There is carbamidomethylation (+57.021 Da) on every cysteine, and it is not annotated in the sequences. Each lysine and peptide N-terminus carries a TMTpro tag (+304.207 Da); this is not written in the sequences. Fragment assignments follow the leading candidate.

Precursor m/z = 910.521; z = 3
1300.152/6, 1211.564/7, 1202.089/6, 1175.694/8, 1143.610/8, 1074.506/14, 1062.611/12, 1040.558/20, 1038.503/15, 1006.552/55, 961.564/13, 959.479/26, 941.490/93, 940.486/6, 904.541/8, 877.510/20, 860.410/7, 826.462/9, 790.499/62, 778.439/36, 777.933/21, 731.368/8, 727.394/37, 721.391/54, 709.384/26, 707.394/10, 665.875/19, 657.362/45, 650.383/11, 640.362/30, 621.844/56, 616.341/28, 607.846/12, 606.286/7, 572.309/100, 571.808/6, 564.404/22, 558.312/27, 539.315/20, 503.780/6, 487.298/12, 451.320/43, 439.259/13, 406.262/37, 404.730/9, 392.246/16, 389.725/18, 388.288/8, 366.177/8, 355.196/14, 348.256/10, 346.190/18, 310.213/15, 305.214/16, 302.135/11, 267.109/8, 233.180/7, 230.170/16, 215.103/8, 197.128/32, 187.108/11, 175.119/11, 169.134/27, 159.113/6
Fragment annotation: y_1 at 451.32; y_2 at 564.40; y_4 at 790.50; y_5 at 904.54; y_6 at 961.56; y_7 at 1062.61; y_8 at 1175.69; b_1 at 406.26; b_3 at 650.38; b_4 at 778.44; b_5 at 877.51; b_6 at 1006.55; b_7 at 1143.61; b_7 2+ at 572.31; b_8 2+ at 621.84; b_9 2+ at 657.36; b_10 2+ at 721.39; b_11 2+ at 777.93; int. EH at 267.11; int. VEH at 366.18; tag ion at 305.21
Peptide matches:
1. TPFQVEHVAQLLTGNPELK (almost certain)
Modifications: only the fixed ones
Chemical formula: C112[13C]14H203N27[15N]4O35
Calculated mass: 2728.5409 Da
Explained intensity: 48%
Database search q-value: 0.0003

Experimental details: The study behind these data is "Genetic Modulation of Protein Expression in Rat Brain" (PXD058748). Derived from Rattus norvegicus. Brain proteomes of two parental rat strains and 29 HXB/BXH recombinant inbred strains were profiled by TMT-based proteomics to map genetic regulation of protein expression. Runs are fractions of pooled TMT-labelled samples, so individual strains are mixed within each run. Sample details: material: whole brain. enzyme=trypsin. Fragmentation: HCD; instrument: Orbitrap Fusion.